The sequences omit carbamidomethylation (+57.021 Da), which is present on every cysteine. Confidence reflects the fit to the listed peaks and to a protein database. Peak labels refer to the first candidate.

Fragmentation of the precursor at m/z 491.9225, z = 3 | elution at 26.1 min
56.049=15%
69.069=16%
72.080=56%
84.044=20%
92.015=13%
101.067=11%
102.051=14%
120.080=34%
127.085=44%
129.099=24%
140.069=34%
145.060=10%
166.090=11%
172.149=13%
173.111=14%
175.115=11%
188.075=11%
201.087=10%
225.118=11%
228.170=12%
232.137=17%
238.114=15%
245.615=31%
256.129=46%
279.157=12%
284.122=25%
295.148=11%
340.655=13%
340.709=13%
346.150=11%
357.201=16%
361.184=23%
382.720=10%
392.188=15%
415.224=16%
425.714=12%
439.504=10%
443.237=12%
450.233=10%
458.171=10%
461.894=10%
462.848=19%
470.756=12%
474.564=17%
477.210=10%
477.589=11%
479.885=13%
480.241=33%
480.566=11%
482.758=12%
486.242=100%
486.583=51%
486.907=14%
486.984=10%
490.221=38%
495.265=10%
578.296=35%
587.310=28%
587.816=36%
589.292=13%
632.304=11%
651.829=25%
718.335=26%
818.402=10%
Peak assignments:
232.137  y2
361.184  y3
490.221  y4
245.615  y4^2
589.292  y5
295.148  y5^2
718.335  y6
587.310  y10^2
651.829  y11^2
443.237  b7^2
578.296  y10-18^2
284.122  b2-17
256.129  b4-18^2
486.242  prec-17^3
72.080  imm. V
84.044  imm. E-18
587.816  y10^2 M+1
Peptide candidates:
- K(+43.01)EEVKVEVEEGR (fairly confident, 85%)
- another sequence or form (doubtful, 15%)
Elemental formula: C61H104N18O24
Mass error: -1.0 ppm
Bonds covered: 7 of 11
Observed mass: 1472.746 Da
Residues whose order the peaks leave open: E3-V6, G11-R12

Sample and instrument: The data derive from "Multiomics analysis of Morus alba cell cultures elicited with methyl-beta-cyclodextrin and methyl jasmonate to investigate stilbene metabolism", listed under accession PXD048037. Source species: Morus alba. Sample conditions: material: suspension culture cells; extract: total protein, phenol extraction, tryptic digest. Digestion protease: trypsin. Acquired on 6550 iFunnel Q-TOF LC/MS with CID.